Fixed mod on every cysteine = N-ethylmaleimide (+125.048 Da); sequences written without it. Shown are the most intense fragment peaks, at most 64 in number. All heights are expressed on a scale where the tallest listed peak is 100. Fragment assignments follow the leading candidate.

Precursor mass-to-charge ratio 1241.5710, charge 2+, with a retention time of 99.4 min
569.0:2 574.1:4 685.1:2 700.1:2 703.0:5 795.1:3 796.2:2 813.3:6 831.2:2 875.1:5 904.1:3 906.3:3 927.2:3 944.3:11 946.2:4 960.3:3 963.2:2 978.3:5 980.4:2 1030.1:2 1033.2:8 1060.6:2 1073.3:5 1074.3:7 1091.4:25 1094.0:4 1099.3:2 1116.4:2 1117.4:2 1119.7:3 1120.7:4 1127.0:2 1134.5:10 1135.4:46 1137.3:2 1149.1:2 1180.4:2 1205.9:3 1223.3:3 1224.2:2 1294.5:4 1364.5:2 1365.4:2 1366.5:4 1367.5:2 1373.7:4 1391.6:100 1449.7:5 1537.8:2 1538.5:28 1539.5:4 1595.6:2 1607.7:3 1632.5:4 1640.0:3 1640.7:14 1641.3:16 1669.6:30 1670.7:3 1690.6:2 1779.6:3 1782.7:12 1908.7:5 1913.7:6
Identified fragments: 574.1 (y6); 703.0 (y7); 875.1 (y9); 946.2 (y10); 1033.2 (y11); 1180.4 (y12); 1294.5 (y14); 1391.6 (y15); 1538.5 (y16); 1669.6 (y17); 1782.7 (y18); 1913.7 (y19); 1205.9 (y24^2); 569.0 (b6); 700.1 (b7); 813.3 (b8); 944.3 (b9); 1091.4 (b10); 1449.7 (b14); 1607.7 (b16); 1779.6 (b18); 1908.7 (b19); 685.1 (y7-18); 927.2 (b9-17); 1073.3 (b10-18); 1074.3 (b10-17); 1539.5 (y16 13C); 1670.7 (y17 13C)
Sequence: AIGQAQMIMFPGGFSAGDEPDGSAK
Probability correct: 99%
Mods: none
Molecular formula: C107H164N28O36S2
Monoisotopic mass: 2481.1304 Da
Cleavages seen: 13 of 24
Precursor neutral mass: 2481.127 Da

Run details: Proteins were digested with trypsin. The instrument in this experiment was Orbitrap Fusion Lumos; ions were fragmented by CID. Expect fragment mass errors of up to 0.5 m/z.